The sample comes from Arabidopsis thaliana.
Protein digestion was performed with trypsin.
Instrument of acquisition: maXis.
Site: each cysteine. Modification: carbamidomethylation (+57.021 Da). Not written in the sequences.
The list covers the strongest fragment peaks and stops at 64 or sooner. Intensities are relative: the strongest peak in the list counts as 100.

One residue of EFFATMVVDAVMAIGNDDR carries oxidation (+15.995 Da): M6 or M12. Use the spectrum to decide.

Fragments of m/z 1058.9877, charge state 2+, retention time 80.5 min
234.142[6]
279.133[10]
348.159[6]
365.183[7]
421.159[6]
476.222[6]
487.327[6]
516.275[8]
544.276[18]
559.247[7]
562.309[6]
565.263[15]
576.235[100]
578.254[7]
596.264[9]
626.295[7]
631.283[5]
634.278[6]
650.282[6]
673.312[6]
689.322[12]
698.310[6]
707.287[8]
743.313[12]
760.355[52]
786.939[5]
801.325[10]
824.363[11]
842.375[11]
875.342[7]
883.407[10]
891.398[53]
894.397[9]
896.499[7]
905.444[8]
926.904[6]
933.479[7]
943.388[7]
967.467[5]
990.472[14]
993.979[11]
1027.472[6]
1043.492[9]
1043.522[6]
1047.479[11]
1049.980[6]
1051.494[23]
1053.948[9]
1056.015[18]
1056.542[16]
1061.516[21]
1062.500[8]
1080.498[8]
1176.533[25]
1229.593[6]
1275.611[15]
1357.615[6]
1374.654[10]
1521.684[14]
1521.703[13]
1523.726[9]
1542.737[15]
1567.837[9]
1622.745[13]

Supporting ion data: y8 at 891.398, y10 at 1061.516 and y11 at 1176.533. Fit: M6, not M12. The site is M6, that is, EFFATM[Oxidation]VVDAVMAIGNDDR.

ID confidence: high, 99%
Explained peaks:
  348.159 internal TM[Oxidation]V
  576.235 y5
  578.254 b5-H2O
  596.264 b5
  689.322 y6
  743.313 b6
  760.355 y7
  824.363 b7-H2O
  842.375 b7
  891.398 y8
  990.472 y9
  1043.492 y10-H2O
  1049.980 prec-H2O^2
  1061.516 y10
  1176.533 y11
  1275.611 y12
  1357.615 b12
  1374.654 y13
  1521.703 y14
  1523.726 b14-H2O
  1622.745 y15